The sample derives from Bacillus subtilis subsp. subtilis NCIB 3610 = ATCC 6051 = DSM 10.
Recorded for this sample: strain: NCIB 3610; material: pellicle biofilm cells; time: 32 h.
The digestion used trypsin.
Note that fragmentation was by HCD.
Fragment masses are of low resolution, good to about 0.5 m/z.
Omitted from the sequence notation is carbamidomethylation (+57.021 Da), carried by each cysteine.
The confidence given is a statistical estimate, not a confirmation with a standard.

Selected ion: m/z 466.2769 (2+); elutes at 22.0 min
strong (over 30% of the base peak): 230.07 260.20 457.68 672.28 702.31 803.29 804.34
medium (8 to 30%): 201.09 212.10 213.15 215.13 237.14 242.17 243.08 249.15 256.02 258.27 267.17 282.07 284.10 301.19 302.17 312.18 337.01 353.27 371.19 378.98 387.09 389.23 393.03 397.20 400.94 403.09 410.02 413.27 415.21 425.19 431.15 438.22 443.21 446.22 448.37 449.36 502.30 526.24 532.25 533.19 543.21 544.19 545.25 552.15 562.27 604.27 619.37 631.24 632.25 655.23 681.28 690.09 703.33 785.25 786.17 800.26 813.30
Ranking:
1. KTAEIELK (0.99)
Modified residues: none
Molecular formula: C41H74N10O14
Theoretical neutral mass: 930.5386 Da
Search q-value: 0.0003
Neutral mass: 930.539 Da
Labelled peaks:
m/z 212.10: b2-H2O
m/z 230.07: b2
m/z 260.20: y2
m/z 284.10: b3-NH3
m/z 301.19: b3
m/z 371.19: y3-H2O
m/z 389.23: y3
m/z 457.68: prec-H2O++
m/z 502.30: y4
m/z 526.24: b5-NH3
m/z 543.21: b5
m/z 631.24: y5
m/z 655.23: b6-NH3
m/z 672.28: b6
m/z 702.31: y6
m/z 703.33: y6 M+1
m/z 803.29: y7
m/z 804.34: y7 M+1